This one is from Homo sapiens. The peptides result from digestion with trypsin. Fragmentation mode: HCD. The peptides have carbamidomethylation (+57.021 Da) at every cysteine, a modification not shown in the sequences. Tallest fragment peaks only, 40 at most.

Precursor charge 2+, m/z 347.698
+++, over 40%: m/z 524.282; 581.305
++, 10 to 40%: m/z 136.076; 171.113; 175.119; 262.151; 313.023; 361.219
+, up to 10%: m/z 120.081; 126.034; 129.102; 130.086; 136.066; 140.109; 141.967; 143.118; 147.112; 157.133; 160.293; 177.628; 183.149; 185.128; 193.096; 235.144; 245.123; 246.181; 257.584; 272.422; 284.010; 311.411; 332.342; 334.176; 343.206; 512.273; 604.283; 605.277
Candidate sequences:
- LGYVSR, 0.98
Calculated monoisotopic mass: 693.3810 Da
Bond coverage: 5 of 5
Taxon: Homo sapiens
Precursor neutral mass: 693.381 Da
Peaks accounted for: 175.119 y1; 262.151 y2; 361.219 y3; 524.282 y4; 581.305 y5; 171.113 b2; 334.176 b3; 245.123 y2-NH3; 343.206 y3-H2O; 143.118 a2; 136.076 Imm-Y